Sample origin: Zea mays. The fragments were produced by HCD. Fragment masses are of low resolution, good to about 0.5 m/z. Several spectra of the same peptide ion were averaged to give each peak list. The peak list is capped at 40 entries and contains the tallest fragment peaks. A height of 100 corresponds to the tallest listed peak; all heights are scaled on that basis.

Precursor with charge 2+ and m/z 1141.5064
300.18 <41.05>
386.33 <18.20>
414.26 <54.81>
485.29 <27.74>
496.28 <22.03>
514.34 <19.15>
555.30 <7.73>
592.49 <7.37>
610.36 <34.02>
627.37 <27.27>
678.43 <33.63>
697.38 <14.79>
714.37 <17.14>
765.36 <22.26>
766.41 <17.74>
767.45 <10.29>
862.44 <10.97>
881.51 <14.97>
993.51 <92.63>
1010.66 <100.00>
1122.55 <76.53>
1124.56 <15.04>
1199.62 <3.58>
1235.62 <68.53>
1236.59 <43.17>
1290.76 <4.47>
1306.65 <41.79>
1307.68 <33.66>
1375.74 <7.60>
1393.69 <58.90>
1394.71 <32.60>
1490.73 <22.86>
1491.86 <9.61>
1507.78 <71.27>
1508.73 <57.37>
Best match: YVPSDNVNSALENNSSAEEDK 0.90
Modified residues: none
Elemental formula: C93H144N26O41
Monoisotopic mass: 2280.9982 Da
Explained peaks: 678.43 -> y_6, 697.38 -> y_13(2+), 765.36 -> y_7, 862.44 -> y_8-17, 993.51 -> y_9, 1010.66 -> y_19(2+), 1122.55 -> y_10, 1235.62 -> y_11, 1236.59 -> y_11 isotope, 1306.65 -> y_12, 1307.68 -> y_12 isotope, 1393.69 -> y_13, 1394.71 -> y_13 isotope, 1490.73 -> y_14-17, 1491.86 -> y_14-17 isotope, 1507.78 -> y_14, 1508.73 -> y_14 isotope